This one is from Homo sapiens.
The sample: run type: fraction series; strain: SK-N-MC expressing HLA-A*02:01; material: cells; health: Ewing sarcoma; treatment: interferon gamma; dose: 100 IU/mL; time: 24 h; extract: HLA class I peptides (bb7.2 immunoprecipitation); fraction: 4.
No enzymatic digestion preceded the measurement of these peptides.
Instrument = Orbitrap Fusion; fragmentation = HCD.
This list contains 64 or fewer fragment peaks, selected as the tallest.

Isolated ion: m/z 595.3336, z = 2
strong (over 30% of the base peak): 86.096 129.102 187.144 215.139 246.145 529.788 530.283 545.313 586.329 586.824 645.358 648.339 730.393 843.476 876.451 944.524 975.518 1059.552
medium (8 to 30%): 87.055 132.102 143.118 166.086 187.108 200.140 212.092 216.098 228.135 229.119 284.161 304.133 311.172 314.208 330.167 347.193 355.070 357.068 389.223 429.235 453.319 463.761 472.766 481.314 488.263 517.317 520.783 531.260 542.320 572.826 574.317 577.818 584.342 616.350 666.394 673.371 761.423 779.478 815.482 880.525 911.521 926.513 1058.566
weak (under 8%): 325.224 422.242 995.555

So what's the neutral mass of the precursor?
A neutral mass of 1188.653 Da follows from (m/z − 1.00728) × 2.

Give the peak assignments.
132.102 (y1+ +L), 246.145 (y2+ +N), 347.193 (y3+ +T), 574.317 (y6+ +GGL), 645.358 (y7+ +A), 389.223 (b3+ +KIM(+15.99)), 545.313 (b5+ +GV), 616.350 (b6+ +A), 673.371 (b7+ +G), 730.393 (b8+ +G), 843.476 (b9+ +L), 422.242 (b9++), 944.524 (b10+ +T), 472.766 (b10++), 1058.566 (b11+ +N), 529.788 (b11++), 228.135 (y2-H2O+), 229.119 (y2-NH3+), 330.167 (y3-NH3+), 325.224 (b3-CH4SO+), 481.314 (b5-CH4SO+), 666.394 (b8-CH4SO+), 779.478 (b9-CH4SO+), 880.525 (b10-CH4SO+), 926.513 (b10-H2O+), 463.761 (b10-H2O++), 520.783 (b11-H2O++), 517.317 (a5+), 815.482 (a9+), 586.329 (p-H2O++), 586.824 (p-NH3++), 216.098 (int. TN), 304.133 (int. M(+15.99)GV), 86.096 (Imm-L/I), 87.055 (Imm-N)

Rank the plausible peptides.
* KIM(+15.99)GVAGGLTNL (confidence 99%)
Probable second peptide in the scan: TLVDLPGM(+15.99)TKV (2+, m/z 595.33): 215.139 (b2+), 314.208 (b3+), 429.235 (b4+), 542.320 (b5+), 648.339 (y6+), 761.423 (y7+), 876.451 (y8+), 975.518 (y9+)